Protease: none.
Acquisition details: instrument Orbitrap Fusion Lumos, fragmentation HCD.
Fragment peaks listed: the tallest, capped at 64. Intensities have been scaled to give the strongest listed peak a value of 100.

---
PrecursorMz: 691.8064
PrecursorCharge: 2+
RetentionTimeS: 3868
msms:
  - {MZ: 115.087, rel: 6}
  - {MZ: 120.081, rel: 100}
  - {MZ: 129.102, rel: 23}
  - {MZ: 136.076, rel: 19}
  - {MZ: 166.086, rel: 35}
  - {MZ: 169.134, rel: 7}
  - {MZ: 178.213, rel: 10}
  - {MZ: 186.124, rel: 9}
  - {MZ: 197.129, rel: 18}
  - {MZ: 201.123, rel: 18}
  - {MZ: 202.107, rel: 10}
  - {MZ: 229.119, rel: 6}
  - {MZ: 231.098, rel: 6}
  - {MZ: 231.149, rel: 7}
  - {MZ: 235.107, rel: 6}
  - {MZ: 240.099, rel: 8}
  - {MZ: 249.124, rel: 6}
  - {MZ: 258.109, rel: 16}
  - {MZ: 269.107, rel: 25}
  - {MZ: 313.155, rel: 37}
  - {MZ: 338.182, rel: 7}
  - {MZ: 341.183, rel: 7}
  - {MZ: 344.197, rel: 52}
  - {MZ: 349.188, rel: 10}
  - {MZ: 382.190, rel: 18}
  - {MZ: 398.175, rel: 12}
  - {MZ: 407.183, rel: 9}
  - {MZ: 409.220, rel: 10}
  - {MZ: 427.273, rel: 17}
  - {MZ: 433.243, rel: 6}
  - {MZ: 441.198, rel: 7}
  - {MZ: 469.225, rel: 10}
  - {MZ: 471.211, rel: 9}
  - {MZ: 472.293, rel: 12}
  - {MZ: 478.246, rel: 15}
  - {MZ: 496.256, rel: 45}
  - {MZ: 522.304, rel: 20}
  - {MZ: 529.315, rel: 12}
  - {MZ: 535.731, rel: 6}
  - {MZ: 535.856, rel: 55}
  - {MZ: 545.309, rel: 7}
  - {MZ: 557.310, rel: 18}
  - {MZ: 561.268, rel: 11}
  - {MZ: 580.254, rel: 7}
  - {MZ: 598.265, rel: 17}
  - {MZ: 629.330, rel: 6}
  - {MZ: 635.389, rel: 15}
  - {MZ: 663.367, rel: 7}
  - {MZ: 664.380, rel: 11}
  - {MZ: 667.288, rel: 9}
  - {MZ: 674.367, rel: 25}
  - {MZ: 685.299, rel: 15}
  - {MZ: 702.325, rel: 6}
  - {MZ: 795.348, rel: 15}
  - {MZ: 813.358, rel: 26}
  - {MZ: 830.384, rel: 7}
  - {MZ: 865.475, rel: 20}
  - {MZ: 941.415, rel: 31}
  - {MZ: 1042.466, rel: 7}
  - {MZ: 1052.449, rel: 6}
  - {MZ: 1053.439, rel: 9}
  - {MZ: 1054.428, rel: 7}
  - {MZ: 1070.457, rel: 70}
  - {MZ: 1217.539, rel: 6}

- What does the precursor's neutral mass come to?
  1381.598 Da = 2 × (m/z − 1.00728).

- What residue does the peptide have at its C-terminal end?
  The residue is phenylalanine (F).

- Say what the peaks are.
  166.09: y1 +F
313.16: y2 +F
269.11: b2 +MH
382.19: b3 +I
469.23: b4 +S
598.27: b5 +E
685.30: b6 +S
813.36: b7 +Q
407.18: b7++
941.42: b8 +Q
471.21: b8++
1070.46: b9 +E
535.73: b9++
580.25: b5-H2O
667.29: b6-H2O
795.35: b7-H2O
398.18: b7-H2O++
1052.45: b9-H2O
1053.44: b9-NH3
1042.47: a9
201.12: internal IS
240.10: internal QE-H2O
258.11: internal QE
338.18: internal HIS
120.08: imm. F

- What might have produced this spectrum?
  1. MHISESQQEFF - 0.99